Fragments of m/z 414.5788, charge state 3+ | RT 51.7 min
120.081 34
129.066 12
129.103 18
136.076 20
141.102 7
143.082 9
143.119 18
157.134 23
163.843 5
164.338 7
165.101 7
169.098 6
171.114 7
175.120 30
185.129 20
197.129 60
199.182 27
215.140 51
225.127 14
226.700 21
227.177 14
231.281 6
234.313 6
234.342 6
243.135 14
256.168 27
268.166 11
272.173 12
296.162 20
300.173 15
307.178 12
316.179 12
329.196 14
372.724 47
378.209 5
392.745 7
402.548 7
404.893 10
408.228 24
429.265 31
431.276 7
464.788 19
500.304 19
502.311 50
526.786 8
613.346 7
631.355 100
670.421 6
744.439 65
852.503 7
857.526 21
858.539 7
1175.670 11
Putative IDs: {"ELAALLEAQKR": "99%"}
Monoisotopic mass: 1240.7139 Da | Precursor mass error: +0.5 ppm | Taxon: Homo sapiens | Observed mass: 1240.715 Da | Order not fixed by the main ion series: E1-L2, Q9-K10
Ions assigned:
120.081 34 n/a
129.066 12 n/a
129.103 18 n/a
136.076 20 n/a
141.102 7 n/a
143.082 9 internal AA
143.119 18 n/a
157.134 23 internal LA-CO
163.843 5 n/a
164.338 7 n/a
165.101 7 n/a
169.098 6 n/a
171.114 7 n/a
175.120 30 y1
185.129 20 internal LA
197.129 60 n/a
199.182 27 internal LL-CO
215.140 51 a2
225.127 14 b2-H2O
226.700 21 n/a
227.177 14 internal LL
231.281 6 n/a
234.313 6 n/a
234.342 6 n/a
243.135 14 b2
256.168 27 internal LAA
268.166 11 n/a
272.173 12 n/a
296.162 20 b3-H2O
300.173 15 n/a
307.178 12 y5-H2O²⁺
316.179 12 y5²⁺
329.196 14 n/a
372.724 47 y6²⁺
378.209 5 n/a
392.745 7 n/a
402.548 7 n/a
404.893 10 n/a
408.228 24 n/a
429.265 31 y7²⁺
431.276 7 y3
464.788 19 y8²⁺
500.304 19 y9²⁺
502.311 50 y4
526.786 8 n/a
613.346 7 y5-H2O
631.355 100 y5
670.421 6 n/a
744.439 65 y6
852.503 7 n/a
857.526 21 y7
858.539 7 n/a
1175.670 11 n/a

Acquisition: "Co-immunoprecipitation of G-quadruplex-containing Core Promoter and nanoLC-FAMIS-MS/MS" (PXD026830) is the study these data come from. Sampled organism(s): Homo sapiens. Sample details: strain: HEK293T; material: nuclear extract; extract: pull-down with biotinylated G4-containing core promoter DNA; treatment: vehicle (DMSO). Protein cleavage by trypsin. Peptides were fragmented with HCD and the spectra were recorded on Orbitrap Exploris 480.